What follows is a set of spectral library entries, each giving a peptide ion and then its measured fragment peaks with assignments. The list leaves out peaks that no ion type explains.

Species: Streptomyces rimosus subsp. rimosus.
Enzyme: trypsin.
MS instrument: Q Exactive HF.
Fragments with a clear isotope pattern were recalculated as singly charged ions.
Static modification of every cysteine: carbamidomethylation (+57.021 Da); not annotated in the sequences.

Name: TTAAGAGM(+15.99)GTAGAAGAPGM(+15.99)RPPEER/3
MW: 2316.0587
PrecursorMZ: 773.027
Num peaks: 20
175.106 88 a2
175.119 460 y1
185.093 417 b2-H2O
200.102 109 AAG internal
203.103 97 b2
256.130 480 b3-H2O
274.142 188 b3
304.162 178 y2
455.226 115 b6-H2O
627.319 179 y5
741.863 75 y15++
792.385 79 y16++
894.429 163 b21++
986.951 100 y21++
987.469 148 y8
1411.689 422 y14
1418.716 242 y15-CH4SO
1576.791 356 y17-CH4SO
1640.794 919 y17
1780.848 999 y19-CH4SO
How sure: very strong

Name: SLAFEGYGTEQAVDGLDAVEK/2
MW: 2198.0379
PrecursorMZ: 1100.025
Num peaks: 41
173.129 234 a2
191.119 141 AF-CO internal
201.124 468 b2
219.113 177 AF internal
254.151 71 b3-H2O
258.145 169 y2-H2O
272.161 637 b3
276.157 180 y2
277.119 174 FE internal
286.141 50 AVD internal
334.141 156 FEG internal
348.157 55 AFE internal
375.225 156 y3
391.237 83 a4
401.215 50 b4-H2O
419.232 93 b4
446.263 243 y4
520.279 50 a5
530.263 96 b5-H2O
548.274 66 b5
587.283 120 b6-H2O
731.397 695 y7
750.346 71 b7-H2O
768.358 59 b7
846.423 655 y8
945.491 348 y9
1016.529 445 y10
1091.525 51 prec-NH3++
1127.559 176 y11-NH3
1144.590 233 y11
1255.620 93 y12-H2O
1273.633 289 y12
1374.677 252 y13
1413.691 126 y14-H2O
1431.699 999 y14
1594.765 268 y15
1633.785 49 y16-H2O
1634.768 86 y16-NH3
1651.786 701 y16
1762.820 70 y17-H2O
1780.829 280 y17
How sure: very strong

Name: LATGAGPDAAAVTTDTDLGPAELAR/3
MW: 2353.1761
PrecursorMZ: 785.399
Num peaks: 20
175.120 202 y1
185.129 86 b2
226.119 73 AGP internal
359.240 115 y3
656.375 626 y6
713.396 999 y7
736.364 79 b9-H2O
807.401 109 b10-H2O
825.409 75 b10
826.486 303 y8
878.441 140 b11-H2O
896.448 155 b11
941.502 257 y9
977.508 92 b12-H2O
995.519 116 b12
1042.555 216 y10
1157.584 100 y11
1258.626 157 y12
1341.677 98 y13-H2O
1359.679 71 y13
How sure: very strong

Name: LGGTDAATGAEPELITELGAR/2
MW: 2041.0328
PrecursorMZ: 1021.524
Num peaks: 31
175.120 92 y1
258.109 28 DAA internal
303.177 49 y3
331.125 58 GGTD internal
416.263 69 y4
426.197 82 b5-H2O
444.208 72 b5
487.254 33 a6
497.236 75 b6-H2O
515.245 33 b6
545.305 37 y5
568.273 68 b7-H2O
586.286 50 b7
646.354 146 y6
669.322 92 b8-H2O
726.349 27 b9-H2O
759.439 78 y7
797.381 47 b10-H2O
872.523 76 y8
926.432 42 b11-H2O
1098.618 999 y10
1209.646 40 y11-H2O
1227.660 303 y11
1298.701 200 y12
1355.719 706 y13
1438.768 29 y14-H2O
1456.768 734 y14
1509.797 46 y15-H2O
1527.804 394 y15
1598.841 138 y16
1713.873 52 y17
How sure: very strong

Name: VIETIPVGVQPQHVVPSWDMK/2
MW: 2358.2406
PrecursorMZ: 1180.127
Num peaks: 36
169.133 16 PV-CO internal
185.165 82 a2
197.128 16 PV internal
213.087 39 ET-H2O internal
213.160 140 b2
231.098 24 ET internal
278.154 57 y2
296.197 23 VVP internal
326.172 83 IET-H2O internal
342.203 52 b3
344.182 31 IET internal
353.219 25 PVGV internal
425.241 309 b4-H2O
443.251 189 b4
481.280 50 PVGVQ internal
486.199 44 PSWD internal
528.340 25 a5
538.326 85 b5-H2O
556.336 18 b5
617.242 17 PSWDM internal
763.346 319 y6
862.415 83 y7
961.476 31 y8
1098.537 51 y9
1323.658 215 y11
1398.766 19 b13
1433.692 75 y12-H2O
1451.704 17 y12
1497.833 46 b14
1550.770 28 y13
1596.907 70 b15
1607.807 84 y14
1785.919 45 y16-H2O
1803.924 999 y16
1916.995 24 y17
2359.239 335 prec
How sure: very strong